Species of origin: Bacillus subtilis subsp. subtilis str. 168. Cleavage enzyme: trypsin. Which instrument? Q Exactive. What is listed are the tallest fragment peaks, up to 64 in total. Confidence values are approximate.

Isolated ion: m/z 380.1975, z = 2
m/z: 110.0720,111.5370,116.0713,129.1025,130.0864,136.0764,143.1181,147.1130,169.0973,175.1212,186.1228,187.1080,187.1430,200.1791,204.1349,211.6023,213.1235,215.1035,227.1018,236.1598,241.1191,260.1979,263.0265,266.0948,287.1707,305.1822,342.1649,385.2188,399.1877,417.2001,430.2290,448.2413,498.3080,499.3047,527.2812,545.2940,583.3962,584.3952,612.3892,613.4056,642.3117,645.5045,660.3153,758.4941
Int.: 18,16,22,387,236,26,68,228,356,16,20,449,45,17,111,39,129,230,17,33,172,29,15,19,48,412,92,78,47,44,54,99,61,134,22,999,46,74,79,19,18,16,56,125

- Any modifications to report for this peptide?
  Yes, specifically methylation on E4.

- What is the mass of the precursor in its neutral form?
  758.380 Da; that is (m/z − 1.00728) times 2.

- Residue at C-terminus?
  Lysine, K.

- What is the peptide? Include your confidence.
  VDPE(me)TGK (confidence 90%)

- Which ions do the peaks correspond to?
  y5: 545.2940
a2: 187.1080
y3: 305.1822
y1-H2O: 129.1025
y1-NH3: 130.0864
b2: 215.1035
y1: 147.1130
int PE(me): 241.1191
int PE(me)-CO: 213.1235
y2: 204.1349
y4: 448.2413
int PE(me)T: 342.1649
y6: 660.3153
y4-H2O: 430.2290
y3-H2O: 287.1707
int PE(me)TG: 399.1877
y5-H2O: 527.2812
y2-H2O: 186.1228
y6-H2O: 642.3117